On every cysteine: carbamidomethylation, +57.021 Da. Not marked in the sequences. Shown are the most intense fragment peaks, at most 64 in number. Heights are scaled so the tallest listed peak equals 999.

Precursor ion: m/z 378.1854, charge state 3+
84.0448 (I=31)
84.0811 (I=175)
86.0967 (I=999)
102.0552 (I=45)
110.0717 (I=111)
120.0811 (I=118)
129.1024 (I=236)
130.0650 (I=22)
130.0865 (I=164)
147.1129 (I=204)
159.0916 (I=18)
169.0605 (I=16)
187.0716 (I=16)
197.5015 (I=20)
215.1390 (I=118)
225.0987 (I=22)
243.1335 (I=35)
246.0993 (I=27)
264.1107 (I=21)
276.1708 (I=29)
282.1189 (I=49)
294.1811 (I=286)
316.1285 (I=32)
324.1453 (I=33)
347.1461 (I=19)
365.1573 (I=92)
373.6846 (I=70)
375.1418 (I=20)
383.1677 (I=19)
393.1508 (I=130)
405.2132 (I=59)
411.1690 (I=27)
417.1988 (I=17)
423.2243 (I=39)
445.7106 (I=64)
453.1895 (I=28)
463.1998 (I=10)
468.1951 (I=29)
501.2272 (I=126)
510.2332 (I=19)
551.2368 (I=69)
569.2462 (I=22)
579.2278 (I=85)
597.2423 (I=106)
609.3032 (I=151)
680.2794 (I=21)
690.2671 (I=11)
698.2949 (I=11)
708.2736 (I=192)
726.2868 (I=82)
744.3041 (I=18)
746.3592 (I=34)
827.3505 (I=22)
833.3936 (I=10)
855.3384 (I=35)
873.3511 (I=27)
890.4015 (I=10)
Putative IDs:
#1 IEGSHWEFK, near certain
Mass error: -0.5 ppm | Matched intensity: 76% | Backbone bonds with an ion: 8 of 8 | Organism: Sordaria macrospora | Residues whose order the peaks leave open: none
Identified fragments: 84.0448: imm E-H2O, 84.0811: imm K-NH3, 86.0967: imm L/I, 102.0552: imm E, 110.0717: imm H, 120.0811: imm F, 129.1024: y1-H2O+, 130.0865: y1-NH3+, 147.1129: y1+, 159.0916: imm W, 169.0605: internal EG-H2O, 187.0716: internal EG, 215.1390: a2+, 225.0987: internal SH, 243.1335: b2+, 264.1107: internal GSH-H2O, 276.1708: y2-H2O+, 282.1189: internal GSH, 294.1811: y2+, 316.1285: internal WE, 324.1453: internal HW, 373.6846: y5++, 405.2132: y3-H2O+, 417.1988: y6++, 423.2243: y3+, 445.7106: y7++, 453.1895: internal HWE, 463.1998: internal WEF, 468.1951: internal GSHW, 501.2272: y8-H2O++, 510.2332: y8++, 609.3032: y4+, 746.3592: y5+, 833.3936: y6+

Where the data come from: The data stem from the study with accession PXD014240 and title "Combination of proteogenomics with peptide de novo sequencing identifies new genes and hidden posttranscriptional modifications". The sample was obtained from Sordaria macrospora. Cleaved with trypsin.